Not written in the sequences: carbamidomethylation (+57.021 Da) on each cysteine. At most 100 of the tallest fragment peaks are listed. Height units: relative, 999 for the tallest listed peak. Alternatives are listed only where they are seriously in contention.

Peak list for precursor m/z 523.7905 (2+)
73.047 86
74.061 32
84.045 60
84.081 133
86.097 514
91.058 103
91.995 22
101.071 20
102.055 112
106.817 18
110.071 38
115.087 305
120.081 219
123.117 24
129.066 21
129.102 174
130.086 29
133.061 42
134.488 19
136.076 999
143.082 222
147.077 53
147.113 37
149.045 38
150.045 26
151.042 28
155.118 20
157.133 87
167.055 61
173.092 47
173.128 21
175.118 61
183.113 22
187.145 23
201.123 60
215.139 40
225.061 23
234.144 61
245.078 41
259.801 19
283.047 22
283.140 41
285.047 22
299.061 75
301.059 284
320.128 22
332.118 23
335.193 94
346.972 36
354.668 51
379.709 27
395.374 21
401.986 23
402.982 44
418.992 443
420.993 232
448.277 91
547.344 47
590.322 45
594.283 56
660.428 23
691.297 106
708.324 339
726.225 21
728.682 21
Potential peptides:
1) AAEDIVLTSK, almost certain
Precursor error: +0.9 ppm | Source protein: Amino acid/amide ABC transporter substrate-binding protein, HAAT family (CDV28_10431, A0A521G3W1) | Location: 55-64 | Residues the ladder does not order: E3-D4
Explained peaks: 147.11 y1; 234.14 y2; 335.19 y3; 448.28 y4; 547.34 y5; 660.43 y6; 143.08 b2; 129.10 y1-H2O; 130.09 y1-NH3; 115.09 a2; 74.06 imm T; 84.05 imm E-H2O; 84.08 imm K-NH3; 86.10 imm L/I; 102.06 imm E

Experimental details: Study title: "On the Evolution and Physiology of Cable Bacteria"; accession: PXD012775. Species sampled: Candidatus Electronema. Metaproteomics of freshwater sediment enriched in the cable bacterium Candidatus Electronema sp. GS, used to support genome-based models of sulfide oxidation, carbon fixation and long-distance electron transport. Lysate aliquots were solubilized in water or 20–100% formic acid to depolymerize resistant proteins before label-free proteomics. Experimental condition: material: freshwater sediment enrichment lysate. Proteins were proteolysed with trypsin. Acquired on Q Exactive. The peak lists were processed by MaxQuant, which moves fragments of known charge to their 1+ m/z.